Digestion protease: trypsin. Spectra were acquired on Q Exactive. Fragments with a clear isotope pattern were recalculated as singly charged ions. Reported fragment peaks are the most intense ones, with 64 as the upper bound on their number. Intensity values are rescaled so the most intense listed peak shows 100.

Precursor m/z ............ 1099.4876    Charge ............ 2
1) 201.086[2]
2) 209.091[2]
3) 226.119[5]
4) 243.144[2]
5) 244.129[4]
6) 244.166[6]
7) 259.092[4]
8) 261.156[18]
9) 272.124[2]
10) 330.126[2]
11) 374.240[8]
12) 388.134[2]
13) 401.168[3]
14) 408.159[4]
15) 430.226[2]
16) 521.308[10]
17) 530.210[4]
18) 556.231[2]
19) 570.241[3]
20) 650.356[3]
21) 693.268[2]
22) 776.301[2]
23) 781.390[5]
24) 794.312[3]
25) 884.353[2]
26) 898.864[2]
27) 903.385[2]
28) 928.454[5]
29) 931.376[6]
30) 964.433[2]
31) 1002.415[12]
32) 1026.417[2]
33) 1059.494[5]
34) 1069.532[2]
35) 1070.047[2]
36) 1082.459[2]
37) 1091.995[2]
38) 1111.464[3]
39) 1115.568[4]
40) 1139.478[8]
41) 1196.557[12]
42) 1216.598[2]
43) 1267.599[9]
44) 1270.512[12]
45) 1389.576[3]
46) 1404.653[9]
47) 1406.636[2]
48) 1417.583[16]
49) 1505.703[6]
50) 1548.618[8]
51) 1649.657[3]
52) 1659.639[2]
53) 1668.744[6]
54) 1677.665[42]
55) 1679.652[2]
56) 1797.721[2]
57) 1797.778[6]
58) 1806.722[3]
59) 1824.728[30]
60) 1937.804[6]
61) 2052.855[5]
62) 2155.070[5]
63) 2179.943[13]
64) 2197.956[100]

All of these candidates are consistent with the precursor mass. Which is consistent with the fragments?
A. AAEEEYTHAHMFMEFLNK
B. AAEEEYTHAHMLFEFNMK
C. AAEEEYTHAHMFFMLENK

AAEEEYTHAHMFMEFLNK (A). Matched b and y ions: 29 for A, 19 for B and 23 for C.

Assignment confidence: 0.99
Peak labels: 201.086: int AE | 243.144: y2-H2O | 244.129: a3 | 259.092: int EE | 261.156: y2 | 272.124: b3 | 330.126: int AEE | 374.240: y3 | 388.134: int EEE | 401.168: b4 | 408.159: int FME | 521.308: y4 | 530.210: b5 | 570.241: b10 2+ | 650.356: y5 | 693.268: b6 | 776.301: b7-H2O | 781.390: y6 | 794.312: b7 | 903.385: a8 | 928.454: y7 | 931.376: b8 | 1002.415: b9 | 1026.417: b17 2+ | 1059.494: y8 | 1139.478: b10 | 1196.557: y9 | 1267.599: y10 | 1270.512: b11 | 1404.653: y11 | 1417.583: b12 | 1505.703: y12 | 1548.618: b13 | 1659.639: b14-H2O | 1668.744: y13 | 1677.665: b14 | 1797.778: y14 | 1806.722: b15-H2O | 1824.728: b15 | 1937.804: b16 | 2197.956: precursor